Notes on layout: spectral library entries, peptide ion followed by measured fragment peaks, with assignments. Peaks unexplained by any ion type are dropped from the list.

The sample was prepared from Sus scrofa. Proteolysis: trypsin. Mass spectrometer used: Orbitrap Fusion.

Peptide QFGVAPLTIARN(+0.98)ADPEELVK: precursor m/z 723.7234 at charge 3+
246.181: 6 y2,
248.139: 21 a2,
258.123: 7 b2-H2O,
259.107: 5 b2-NH3,
276.134: 8 b2,
333.158: 5 b3,
359.266: 6 y3,
414.214: 8 b4-H2O,
415.198: 26 b4-NH3,
486.233: 5 b5-NH3,
488.311: 5 y4,
626.341: 9 b12-H2O 2+,
714.402: 53 y6,
717.719: 66 precursor-H2O 3+,
718.053: 100 precursor-NH3 3+,
719.376: 16 b14-H2O 2+,
719.878: 19 b14-NH3 2+,
728.884: 10 y13 2+,
785.428: 5 y14 2+,
785.925: 6 y14 2+ isotope,
832.423: 5 b16-H2O 2+,
833.952: 84 y15 2+,
869.470: 55 y16 2+,
869.972: 69 y16 2+ isotope,
896.943: 15 b17-H2O 2+,
900.463: 17 y8,
947.514: 41 y18 2+,
953.985: 9 b18-NH3 2+,
1021.042: 6 y19 2+,
1021.550: 10 y19 2+ isotope
ID confidence: 0.95

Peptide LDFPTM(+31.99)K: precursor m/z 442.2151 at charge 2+
120.082: 74 immonium F,
129.104: 23 y1-H2O,
130.088: 8 y1-NH3,
147.115: 15 y1,
171.115: 6 internal-PT-CO,
181.099: 4 internal-PT-H2O,
199.110: 6 internal-PT,
201.126: 42 a2,
217.136: 9 internal-FP-CO,
229.121: 33 b2,
245.131: 7 internal-FP,
254.628: 11 y4 2+,
265.088: 10 internal-TM(+31.99),
292.135: 8 y2-H2O,
310.147: 52 y2,
328.167: 4 y5 2+,
344.132: 20 internal-PTM(+31.99)-H2O,
362.142: 11 internal-PTM(+31.99),
393.185: 10 y3-H2O,
411.195: 36 y3,
490.238: 21 y4-H2O,
508.249: 100 y4,
637.307: 9 y5-H2O,
655.318: 42 y5,
752.334: 5 y6-H2O,
770.344: 13 y6
ID confidence: 0.90